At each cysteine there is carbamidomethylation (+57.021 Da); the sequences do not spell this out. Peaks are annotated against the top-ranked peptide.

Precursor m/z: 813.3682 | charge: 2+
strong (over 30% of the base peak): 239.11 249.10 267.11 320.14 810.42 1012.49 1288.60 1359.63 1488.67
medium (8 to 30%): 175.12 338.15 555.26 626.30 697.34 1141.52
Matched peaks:
175.12: y(1)
555.26: y(4)
626.30: y(5)
697.34: y(6)
810.42: y(7)
1012.49: y(9)
1141.52: y(10)
1288.60: y(11)
1359.63: y(12)
1488.67: y(13)
267.11: b(2)
338.15: b(3)
249.10: b(2)-H2O
320.14: b(3)-H2O
239.11: a(2)
Candidate peptides: {"HEAFESDLAAHQDR": "99%"}
Modifications: none | Calculated monoisotopic mass: 1624.7230 Da | Explained intensity: 100% | Neutral mass: 1624.722 Da | Stretches of unproven order: S6-D7, H11-D13

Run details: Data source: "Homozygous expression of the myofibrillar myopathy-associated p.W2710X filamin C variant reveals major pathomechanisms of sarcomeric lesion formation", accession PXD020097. Sample organism: Mus musculus. Sample details: material: soleus muscle fiber sarcoplasm, laser-microdissected; extract: tryptic digest. For digestion, trypsin was used. Mass spectrometer: Q Exactive.